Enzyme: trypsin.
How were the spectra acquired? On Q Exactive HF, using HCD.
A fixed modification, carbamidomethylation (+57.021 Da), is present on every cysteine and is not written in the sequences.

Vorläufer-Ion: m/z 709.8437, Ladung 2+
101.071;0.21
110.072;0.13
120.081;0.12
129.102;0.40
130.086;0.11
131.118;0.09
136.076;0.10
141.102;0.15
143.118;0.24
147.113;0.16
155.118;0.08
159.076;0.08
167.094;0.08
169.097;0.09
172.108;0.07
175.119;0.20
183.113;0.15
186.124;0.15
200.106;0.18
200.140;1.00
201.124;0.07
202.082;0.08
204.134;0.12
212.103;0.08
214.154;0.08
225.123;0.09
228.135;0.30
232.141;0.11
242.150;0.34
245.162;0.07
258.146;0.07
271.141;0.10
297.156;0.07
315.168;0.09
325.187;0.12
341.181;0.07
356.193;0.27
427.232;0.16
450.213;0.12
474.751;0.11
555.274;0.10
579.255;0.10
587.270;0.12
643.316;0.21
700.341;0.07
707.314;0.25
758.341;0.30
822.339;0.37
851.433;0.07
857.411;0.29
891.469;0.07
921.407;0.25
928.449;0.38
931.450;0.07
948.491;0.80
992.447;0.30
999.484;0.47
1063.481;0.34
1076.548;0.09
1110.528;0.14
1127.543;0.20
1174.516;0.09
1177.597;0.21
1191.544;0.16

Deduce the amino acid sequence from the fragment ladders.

Precursor: m/z 709.8437; charge: 2+; neutral mass: 1417.673 Da.

The y-ion series, read from the C-terminus, with a start of 19.018 (water plus a proton):
y1 175.119: +156.101 = R
y2 232.141: +57.022 = G
y4 450.213: +218.072 = maybe A + M(+15.99), or M + S; order not shown
y5 579.255: +129.042 = E
y6 707.314: +128.059 = Q
y7 822.339: +115.025 = D
y8 921.407: +99.068 = V
y9 992.447: +71.040 = A
y10 1063.481: +71.034 = A
y11 1191.544: +128.063 = Q
Subtracting the last y ion from MH+: 227.14 = maybe A + R, or L/I + N, or Q + V; order not shown

Here is the b series, read from the N-terminus and starting from a proton (1.007):
b2 228.135: +227.128 = maybe A + R, or L/I + N, or Q + V; order not shown
b3 356.193: +128.058 = Q
b4 427.232: +71.039 = A

Reading, N- to C-terminus: [227.128 Da]QAAVDQE[218.072 Da]GR (unresolved stretches are given as masses).

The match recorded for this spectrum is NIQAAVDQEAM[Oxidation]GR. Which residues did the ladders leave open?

- NI: calculated 227.127, observed 227.128
- AM[Oxidation]: calculated 218.073, observed 218.072
Peptide mass: 1417.662 Da (calculated).

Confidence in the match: 90%
Peaks accounted for: 175.119 [y1], 232.141 [y2], 450.213 [y4], 579.255 [y5], 707.314 [y6], 822.339 [y7], 921.407 [y8], 992.447 [y9], 1063.481 [y10], 1191.544 [y11], 228.135 [b2], 356.193 [b3], 427.232 [b4], 643.316 [y6-CH4SO], 758.341 [y7-CH4SO], 857.411 [y8-CH4SO], 928.449 [y9-CH4SO], 999.484 [y10-CH4SO], 1127.543 [y11-CH4SO], 1174.516 [y11-NH3], 587.270 [y11-H2O²⁺], 200.140 [a2], 242.150 [int. AAV], 271.141 [int. QAA], 101.071 [immonium Q]